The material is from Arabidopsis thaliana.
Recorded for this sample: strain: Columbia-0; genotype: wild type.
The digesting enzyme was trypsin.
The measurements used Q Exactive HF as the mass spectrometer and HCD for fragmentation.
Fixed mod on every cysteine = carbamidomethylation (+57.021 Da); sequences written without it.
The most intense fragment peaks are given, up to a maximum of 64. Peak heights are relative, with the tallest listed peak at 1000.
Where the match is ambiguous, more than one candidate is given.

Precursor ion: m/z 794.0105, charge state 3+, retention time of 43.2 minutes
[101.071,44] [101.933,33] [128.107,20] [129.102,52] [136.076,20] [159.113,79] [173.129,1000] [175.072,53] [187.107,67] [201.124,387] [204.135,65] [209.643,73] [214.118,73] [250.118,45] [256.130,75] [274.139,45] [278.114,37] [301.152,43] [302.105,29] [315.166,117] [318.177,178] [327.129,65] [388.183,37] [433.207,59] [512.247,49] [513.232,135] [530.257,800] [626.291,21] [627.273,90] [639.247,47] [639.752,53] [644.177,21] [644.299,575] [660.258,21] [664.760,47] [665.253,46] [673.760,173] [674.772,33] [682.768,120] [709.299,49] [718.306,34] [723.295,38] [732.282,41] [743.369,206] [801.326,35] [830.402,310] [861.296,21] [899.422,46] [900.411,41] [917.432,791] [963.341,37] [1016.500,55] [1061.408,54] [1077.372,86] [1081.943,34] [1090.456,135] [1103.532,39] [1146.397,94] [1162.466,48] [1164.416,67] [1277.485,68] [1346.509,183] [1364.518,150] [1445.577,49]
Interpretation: TVNYDSHDETDSVSSVNPDNGK, confident, 99%
Chemical formula: C96H146N28O43
Monoisotopic mass: 2379.0099 Da
Precursor error: -0.1 ppm
Intensity explained: 88%
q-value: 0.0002
Residues the ladder does not order: T1-V2, Y4-E9, G21-K22
Identified fragments:
[101.071,44](n/a) [101.933,33](n/a) [128.107,20](n/a) [129.102,52](y1-H2O) [136.076,20](imm Y) [159.113,79](n/a) [173.129,1000](a2) [175.072,53](internal-SS) [187.107,67](y2-NH3) [201.124,387](b2) [204.135,65](y2) [209.643,73](n/a) [214.118,73](internal-VN) [250.118,45](internal-NY-CO) [256.130,75](internal-SVS-H2O) [274.139,45](internal-SVS) [278.114,37](internal-NY) [301.152,43](y3-NH3) [302.105,29](n/a) [315.166,117](b3) [318.177,178](y3) [327.129,65](internal-NPD) [388.183,37](internal-SSVN) [433.207,59](y4) [512.247,49](y5-H2O) [513.232,135](y5-NH3) [530.257,800](y5) [626.291,21](y6-H2O) [627.273,90](y6-NH3) [639.247,47](b11++) [639.752,53](b11++ isotope) [644.177,21](n/a) [644.299,575](y6) [660.258,21](n/a) [664.760,47](n/a) [665.253,46](n/a) [673.760,173](b12-H2O++) [674.772,33](n/a) [682.768,120](b12++) [709.299,49](n/a) [718.306,34](n/a) [723.295,38](b13-H2O++) [732.282,41](n/a) [743.369,206](y7) [801.326,35](n/a) [830.402,310](y8) [861.296,21](n/a) [899.422,46](y9-H2O) [900.411,41](y9-NH3) [917.432,791](y9) [963.341,37](n/a) [1016.500,55](y10) [1061.408,54](b9) [1077.372,86](n/a) [1081.943,34](y20-NH3++) [1090.456,135](y20++) [1103.532,39](y11) [1146.397,94](n/a) [1162.466,48](b10) [1164.416,67](n/a) [1277.485,68](b11) [1346.509,183](b12-H2O) [1364.518,150](b12) [1445.577,49](b13-H2O)